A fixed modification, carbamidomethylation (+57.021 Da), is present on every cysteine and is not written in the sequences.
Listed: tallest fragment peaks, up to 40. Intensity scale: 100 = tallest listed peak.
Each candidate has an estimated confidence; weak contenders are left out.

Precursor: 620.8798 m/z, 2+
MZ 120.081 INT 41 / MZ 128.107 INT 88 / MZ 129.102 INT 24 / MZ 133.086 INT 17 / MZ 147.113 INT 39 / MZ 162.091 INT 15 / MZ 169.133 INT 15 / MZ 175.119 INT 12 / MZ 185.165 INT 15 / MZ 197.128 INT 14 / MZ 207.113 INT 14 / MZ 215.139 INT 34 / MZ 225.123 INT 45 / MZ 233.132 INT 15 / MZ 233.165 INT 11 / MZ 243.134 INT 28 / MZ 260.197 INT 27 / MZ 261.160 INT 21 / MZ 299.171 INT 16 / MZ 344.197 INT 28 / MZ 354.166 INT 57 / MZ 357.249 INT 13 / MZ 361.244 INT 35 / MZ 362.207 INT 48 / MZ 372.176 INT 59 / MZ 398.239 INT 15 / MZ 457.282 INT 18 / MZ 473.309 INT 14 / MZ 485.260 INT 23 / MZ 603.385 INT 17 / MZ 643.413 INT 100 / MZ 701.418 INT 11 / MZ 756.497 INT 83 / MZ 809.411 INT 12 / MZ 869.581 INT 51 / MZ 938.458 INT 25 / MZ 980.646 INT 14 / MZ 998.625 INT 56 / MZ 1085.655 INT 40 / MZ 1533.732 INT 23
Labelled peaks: a1 (128.107) | y1-H2O (129.102) | y1 (147.113) | a2 (215.139) | b2-H2O (225.123) | b2 (243.134) | GIQ internal (299.171) | b3-H2O (354.166) | b3 (372.176) | GIQV internal (398.239) | y4 (473.309) | b4 (485.260) | y6 (643.413) | y7 (756.497) | y8 (869.581) | y9 (998.625) | y10 (1085.655)
Hits:
  [Acetyl]-LSELLGIQVVK: fairly confident
Elemental formula: C57H101N13O17
Theoretical neutral mass: 1239.7438 Da
Backbone bonds with an ion: 7 of 10
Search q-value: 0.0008
Neutral mass: 1239.745 Da
Residues whose order the peaks leave open: G6-I7, Q8-V10

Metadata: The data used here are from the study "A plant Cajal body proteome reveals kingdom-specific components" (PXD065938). Sample: Nicotiana benthamiana. Experimental condition: material: leaf nuclear fractions and isolated Cajal bodies; extract: fluorescence-activated sorted nuclei and particles, crosslink reversed; method: label-free, Orbitrap Exploris 480, top20 HCD; pooled peak list. Cleavage enzyme: trypsin. Fragment m/z values are singly charged equivalents where a charge could be assigned, and as recorded otherwise.